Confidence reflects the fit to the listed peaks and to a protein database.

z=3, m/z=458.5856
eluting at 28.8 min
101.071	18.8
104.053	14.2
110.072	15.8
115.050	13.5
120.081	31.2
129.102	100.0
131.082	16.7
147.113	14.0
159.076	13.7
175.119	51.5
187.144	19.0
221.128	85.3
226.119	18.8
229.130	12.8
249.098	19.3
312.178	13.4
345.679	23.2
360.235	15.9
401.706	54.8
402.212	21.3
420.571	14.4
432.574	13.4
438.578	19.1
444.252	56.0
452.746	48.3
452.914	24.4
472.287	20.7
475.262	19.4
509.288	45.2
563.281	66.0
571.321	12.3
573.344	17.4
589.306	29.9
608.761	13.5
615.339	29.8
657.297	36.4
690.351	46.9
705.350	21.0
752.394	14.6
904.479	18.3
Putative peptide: (carb)-ANKITITNDKGR 80%
Measured neutral mass: 1372.735 Da
Explained peaks: 115.050 -> b1+, 175.119 -> y1+, 229.130 -> y4-H2O++, 345.679 -> y6++, 360.235 -> y3+, 420.571 -> y11+++, 452.746 -> y8++, 452.914 -> p-NH3+++, 475.262 -> y4+, 509.288 -> y9++, 571.321 -> b5+, 589.306 -> y5+, 690.351 -> y6+, 904.479 -> y8+

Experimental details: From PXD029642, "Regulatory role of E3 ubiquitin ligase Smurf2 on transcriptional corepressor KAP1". The sample was sourced from Homo sapiens. The sample: strain: HEK293T; material: cells; genotype: FLAG-KAP1 overexpression. Digestion enzyme: trypsin. For these measurements the instrument was Q Exactive and fragmentation was done by HCD.